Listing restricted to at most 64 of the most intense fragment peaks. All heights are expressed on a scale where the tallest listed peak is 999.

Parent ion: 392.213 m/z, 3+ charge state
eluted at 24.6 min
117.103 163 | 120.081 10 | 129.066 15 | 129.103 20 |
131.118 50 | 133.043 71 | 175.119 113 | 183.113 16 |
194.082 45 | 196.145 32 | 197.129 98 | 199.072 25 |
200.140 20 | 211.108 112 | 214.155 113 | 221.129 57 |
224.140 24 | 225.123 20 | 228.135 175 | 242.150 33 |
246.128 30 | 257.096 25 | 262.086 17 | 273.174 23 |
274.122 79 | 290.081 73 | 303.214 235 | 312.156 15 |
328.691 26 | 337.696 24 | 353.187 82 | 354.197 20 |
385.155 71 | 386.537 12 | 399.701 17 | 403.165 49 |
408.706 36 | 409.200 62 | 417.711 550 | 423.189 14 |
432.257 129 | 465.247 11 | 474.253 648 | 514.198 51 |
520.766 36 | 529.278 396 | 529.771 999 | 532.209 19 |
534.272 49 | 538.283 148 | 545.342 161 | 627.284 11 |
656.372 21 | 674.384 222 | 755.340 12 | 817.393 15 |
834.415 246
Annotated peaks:
175.12,y1
303.21,y2
432.26,y3
545.34,y4
273.17,y4^2
674.38,y5
337.70,y5^2
834.42,y6
417.71,y6^2
474.25,y7^2
538.28,y8^2
228.14,b2
656.37,y5-H2O
328.69,y5-H2O^2
817.39,y6-NH3
408.71,y6-H2O^2
409.20,y6-NH3^2
465.25,y7-H2O^2
529.28,y8-H2O^2
529.77,y8-NH3^2
211.11,b2-NH3
200.14,a2
386.54,precursor-NH3^3
214.16,internal QI-CO
242.15,internal QI
246.13,internal IC(cam)-CO
262.09,internal C(cam)E-CO
274.12,internal IC(cam)
290.08,internal C(cam)E
385.16,internal IC(cam)E-H2O
403.17,internal IC(cam)E
532.21,internal C(cam)ELE
133.04,immonium C(cam)
Peptide matches: {"VQIC(cam)ELEKR": 0.99}
PTMs: carbamidomethylation on C4 | Formula: C49H87N15O16S | Theoretical neutral mass: 1173.6176 Da | Explained intensity: 84% | Backbone bonds with an ion: 8 of 8 | Neutral mass: 1173.617 Da

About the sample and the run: Sample details: run type: standard. Acquired with HCD fragmentation. Material: synthetic peptides.